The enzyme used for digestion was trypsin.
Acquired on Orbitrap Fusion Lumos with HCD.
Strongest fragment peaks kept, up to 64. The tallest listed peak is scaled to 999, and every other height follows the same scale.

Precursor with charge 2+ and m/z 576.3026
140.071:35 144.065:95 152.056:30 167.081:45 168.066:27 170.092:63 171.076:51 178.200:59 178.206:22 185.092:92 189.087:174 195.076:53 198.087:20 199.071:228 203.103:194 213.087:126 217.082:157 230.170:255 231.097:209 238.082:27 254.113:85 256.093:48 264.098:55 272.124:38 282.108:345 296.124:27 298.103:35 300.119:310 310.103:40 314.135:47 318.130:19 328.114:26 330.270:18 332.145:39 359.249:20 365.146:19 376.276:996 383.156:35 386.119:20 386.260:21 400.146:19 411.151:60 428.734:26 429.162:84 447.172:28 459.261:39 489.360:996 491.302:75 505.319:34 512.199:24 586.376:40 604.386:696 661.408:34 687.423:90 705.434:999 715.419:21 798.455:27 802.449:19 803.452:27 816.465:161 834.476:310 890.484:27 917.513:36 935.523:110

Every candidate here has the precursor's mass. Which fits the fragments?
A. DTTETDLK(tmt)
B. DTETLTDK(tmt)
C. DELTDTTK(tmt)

It's A: DTTETDLK(tmt). b and y ions matched to peaks: 9 for A, 6 for B and 1 for C.

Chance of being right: 99%
Interpreted peaks:
705.43 → y4
489.36 → y2
376.28 → y1
604.39 → y3
300.12 → b3-H2O
834.48 → y5
230.17 → tag ion
199.07 → b2-H2O
231.10 → internal TE
203.10 → internal TT
189.09 → a2
816.47 → y5-H2O
217.08 → b2
213.09 → internal TE-H2O
935.52 → y6
185.09 → internal TT-H2O
687.42 → y4-H2O
429.16 → b4-H2O
314.14 → internal TTE-H2O
586.38 → y3-H2O
459.26 → y6-H2O(2+)
332.15 → internal TTE
917.51 → y6-H2O
447.17 → b4
359.25 → y1-NH3
318.13 → b3